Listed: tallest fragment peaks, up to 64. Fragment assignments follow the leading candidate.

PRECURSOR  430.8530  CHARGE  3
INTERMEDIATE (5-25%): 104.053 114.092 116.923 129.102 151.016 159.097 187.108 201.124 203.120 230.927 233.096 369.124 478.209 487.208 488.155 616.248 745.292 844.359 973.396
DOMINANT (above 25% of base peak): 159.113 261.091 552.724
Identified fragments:
y4: 488.155
y5 +K: 616.248
y6 +E: 745.292
y7 +V: 844.359
y8 +E: 973.396
y8++: 487.208
y9++ +M: 552.724
b2 +SV: 187.108
a2: 159.113
internal-ME-CO: 233.096
internal-ME: 261.091
imm M: 104.053
Proposed peptides:
1. SVMEVEKNDHC [very strong, 99%]
Mods: none
Elemental formula: C51H83N15O20S2
Calculated monoisotopic mass: 1289.5380 Da
Precursor error: -0.7 ppm
Matched intensity: 77%
Cleavages seen: 6 of 10
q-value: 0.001
Protein's organism: Eubacterium maltosivorans
Observed mass: 1289.537 Da
Specificity: one end was not made by the enzyme

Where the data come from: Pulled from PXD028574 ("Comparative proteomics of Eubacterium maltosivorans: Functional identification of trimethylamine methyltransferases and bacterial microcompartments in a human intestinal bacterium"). Source species: Eubacterium maltosivorans. Sample details: material: cells; medium: basal medium with 2.5 g/L peptone and 2.5 g/L yeast extract; treatment: carnitine; dose: 20 mM; time: late exponential phase. Proteolytic enzyme: trypsin. Precursors were fragmented using HCD; instrument: Orbitrap Exploris 480.